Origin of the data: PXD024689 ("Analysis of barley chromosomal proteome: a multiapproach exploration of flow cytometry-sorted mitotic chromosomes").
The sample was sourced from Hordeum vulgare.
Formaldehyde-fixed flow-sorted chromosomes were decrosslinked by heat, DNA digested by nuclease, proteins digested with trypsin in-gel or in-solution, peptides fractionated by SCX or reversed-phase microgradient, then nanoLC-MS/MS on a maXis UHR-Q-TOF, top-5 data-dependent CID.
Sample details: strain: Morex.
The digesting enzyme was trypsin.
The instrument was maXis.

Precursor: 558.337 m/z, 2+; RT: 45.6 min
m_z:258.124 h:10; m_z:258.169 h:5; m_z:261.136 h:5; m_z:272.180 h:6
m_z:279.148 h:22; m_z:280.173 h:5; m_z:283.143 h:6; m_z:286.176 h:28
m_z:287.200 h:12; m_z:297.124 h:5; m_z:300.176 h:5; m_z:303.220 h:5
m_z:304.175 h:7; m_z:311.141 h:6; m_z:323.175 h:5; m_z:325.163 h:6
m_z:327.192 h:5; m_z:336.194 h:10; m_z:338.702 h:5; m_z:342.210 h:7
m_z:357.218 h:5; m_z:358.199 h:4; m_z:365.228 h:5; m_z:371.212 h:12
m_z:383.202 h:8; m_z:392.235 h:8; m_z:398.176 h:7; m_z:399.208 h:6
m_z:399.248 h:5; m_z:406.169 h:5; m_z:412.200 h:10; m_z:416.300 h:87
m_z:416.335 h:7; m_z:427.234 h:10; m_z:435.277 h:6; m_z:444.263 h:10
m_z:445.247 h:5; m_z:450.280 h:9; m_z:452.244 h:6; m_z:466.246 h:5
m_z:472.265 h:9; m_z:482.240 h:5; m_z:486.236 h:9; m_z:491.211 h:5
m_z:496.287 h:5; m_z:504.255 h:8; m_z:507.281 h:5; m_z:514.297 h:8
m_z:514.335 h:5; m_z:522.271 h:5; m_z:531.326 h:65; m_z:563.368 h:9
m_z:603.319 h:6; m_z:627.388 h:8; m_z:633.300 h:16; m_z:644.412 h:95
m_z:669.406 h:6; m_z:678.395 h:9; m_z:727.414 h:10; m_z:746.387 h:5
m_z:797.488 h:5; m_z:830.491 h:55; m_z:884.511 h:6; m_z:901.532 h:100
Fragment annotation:
416.300	y3 +KLR
531.326	y4 +D
644.412	y5 +L
830.491	y6 +W
901.532	y7 +A
286.176	b3 +TIA
472.265	b4 +W
514.297	y4-NH3
627.388	y5-NH3
884.511	y7-NH3
444.263	a4
258.124	AW internal
371.212	IAW internal
486.236	AWLD internal
Likeliest peptide: TIAWLDKLR (0.99)
PTMs: none
Matched intensity: 59%
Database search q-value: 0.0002
Neutral mass: 1114.659 Da